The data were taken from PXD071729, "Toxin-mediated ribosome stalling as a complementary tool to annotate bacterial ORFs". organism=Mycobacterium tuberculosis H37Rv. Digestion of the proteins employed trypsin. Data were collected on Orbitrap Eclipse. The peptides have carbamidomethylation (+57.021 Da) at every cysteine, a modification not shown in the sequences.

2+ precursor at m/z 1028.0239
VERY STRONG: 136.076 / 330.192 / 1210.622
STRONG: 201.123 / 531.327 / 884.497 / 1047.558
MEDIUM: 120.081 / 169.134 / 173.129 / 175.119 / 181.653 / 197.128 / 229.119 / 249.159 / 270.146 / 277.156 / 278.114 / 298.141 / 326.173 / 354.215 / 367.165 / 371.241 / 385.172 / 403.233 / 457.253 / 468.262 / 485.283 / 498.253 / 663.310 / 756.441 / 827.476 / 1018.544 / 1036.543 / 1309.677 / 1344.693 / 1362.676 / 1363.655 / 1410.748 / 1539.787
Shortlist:
#1 DLSSLETVYYGASAINPVR (confident, 99%)
Mods: none; Formula: C91H143N23O31; Theoretical neutral mass: 2054.0320 Da; Mass error: +0.6 ppm; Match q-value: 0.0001; Residues whose order the peaks leave open: D1-L2, S3-L5, S13-I15, P17-V18
Peaks accounted for: 175.119 (y1) | 371.241 (y3) | 485.283 (y4) | 756.441 (y7) | 827.476 (y8) | 884.497 (y9) | 1047.558 (y10) | 1210.622 (y11) | 1309.677 (y12) | 1410.748 (y13) | 1539.787 (y14) | 229.119 (b2) | 354.215 (y3-NH3) | 468.262 (y4-NH3) | 298.141 (b3-H2O) | 385.172 (b4-H2O) | 498.253 (b5-H2O) | 201.123 (a2) | 169.134 (int. PV-CO) | 197.128 (int. PV) | 136.076 (Imm-Y)